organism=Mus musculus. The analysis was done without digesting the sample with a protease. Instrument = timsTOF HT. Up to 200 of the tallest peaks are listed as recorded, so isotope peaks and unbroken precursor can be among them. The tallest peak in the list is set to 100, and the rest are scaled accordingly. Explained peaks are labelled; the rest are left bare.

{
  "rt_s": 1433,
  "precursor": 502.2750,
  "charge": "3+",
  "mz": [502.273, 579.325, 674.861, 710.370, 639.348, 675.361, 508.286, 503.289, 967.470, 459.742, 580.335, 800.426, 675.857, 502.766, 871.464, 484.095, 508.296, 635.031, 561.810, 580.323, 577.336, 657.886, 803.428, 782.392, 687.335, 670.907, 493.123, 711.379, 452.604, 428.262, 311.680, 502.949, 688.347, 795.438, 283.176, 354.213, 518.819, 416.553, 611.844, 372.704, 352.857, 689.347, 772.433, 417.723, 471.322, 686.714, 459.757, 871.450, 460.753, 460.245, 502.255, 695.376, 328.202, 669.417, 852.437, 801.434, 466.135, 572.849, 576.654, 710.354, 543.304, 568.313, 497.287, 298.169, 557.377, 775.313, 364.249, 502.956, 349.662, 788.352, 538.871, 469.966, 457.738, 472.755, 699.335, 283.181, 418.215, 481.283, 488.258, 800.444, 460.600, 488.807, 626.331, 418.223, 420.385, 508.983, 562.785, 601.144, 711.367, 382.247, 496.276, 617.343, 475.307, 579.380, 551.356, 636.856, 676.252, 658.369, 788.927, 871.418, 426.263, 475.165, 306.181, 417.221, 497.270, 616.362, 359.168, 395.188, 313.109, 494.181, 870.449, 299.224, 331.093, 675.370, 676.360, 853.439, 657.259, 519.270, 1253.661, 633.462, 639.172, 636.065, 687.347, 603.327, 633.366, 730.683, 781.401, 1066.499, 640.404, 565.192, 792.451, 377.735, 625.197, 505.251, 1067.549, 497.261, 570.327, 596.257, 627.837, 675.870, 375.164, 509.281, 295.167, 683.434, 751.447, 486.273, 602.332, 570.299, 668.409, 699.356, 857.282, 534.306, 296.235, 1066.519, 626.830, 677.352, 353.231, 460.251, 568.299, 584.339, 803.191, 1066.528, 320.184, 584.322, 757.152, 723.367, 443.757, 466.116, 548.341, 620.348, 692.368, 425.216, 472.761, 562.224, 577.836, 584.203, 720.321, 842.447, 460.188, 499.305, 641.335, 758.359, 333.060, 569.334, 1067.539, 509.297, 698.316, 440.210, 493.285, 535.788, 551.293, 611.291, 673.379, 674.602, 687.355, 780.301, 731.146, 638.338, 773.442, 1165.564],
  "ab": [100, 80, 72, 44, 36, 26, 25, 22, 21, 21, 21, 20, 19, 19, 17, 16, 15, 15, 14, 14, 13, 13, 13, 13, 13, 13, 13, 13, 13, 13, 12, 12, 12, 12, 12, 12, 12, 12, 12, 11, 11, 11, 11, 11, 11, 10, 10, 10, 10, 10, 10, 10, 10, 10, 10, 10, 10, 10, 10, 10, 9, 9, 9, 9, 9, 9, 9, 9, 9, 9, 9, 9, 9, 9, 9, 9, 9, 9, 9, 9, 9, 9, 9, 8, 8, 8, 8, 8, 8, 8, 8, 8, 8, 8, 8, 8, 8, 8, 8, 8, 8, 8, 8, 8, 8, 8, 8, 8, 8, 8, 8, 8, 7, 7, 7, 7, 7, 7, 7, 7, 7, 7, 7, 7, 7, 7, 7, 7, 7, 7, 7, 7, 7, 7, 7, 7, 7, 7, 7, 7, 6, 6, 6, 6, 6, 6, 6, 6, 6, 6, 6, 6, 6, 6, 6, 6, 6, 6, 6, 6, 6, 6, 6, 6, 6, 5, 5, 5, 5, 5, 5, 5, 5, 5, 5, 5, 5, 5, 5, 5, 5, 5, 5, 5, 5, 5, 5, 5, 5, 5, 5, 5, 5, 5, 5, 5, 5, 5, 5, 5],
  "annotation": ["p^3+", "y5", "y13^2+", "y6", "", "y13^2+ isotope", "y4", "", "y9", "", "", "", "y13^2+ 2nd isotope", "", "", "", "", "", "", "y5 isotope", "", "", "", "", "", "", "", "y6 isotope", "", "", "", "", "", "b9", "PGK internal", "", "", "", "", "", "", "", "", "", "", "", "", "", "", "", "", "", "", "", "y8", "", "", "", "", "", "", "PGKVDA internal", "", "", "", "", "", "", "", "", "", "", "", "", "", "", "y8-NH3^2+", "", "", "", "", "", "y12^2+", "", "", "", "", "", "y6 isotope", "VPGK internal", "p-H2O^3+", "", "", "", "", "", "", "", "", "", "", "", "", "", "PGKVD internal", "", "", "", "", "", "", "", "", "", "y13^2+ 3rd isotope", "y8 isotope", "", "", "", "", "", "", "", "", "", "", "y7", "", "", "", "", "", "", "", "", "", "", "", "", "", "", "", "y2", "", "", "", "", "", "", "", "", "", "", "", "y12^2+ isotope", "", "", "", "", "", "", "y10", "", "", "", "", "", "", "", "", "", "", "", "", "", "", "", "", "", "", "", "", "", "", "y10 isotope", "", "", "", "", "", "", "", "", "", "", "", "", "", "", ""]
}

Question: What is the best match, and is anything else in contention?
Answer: GVPGKVDAAMAGRIY
Assignment confidence: 99%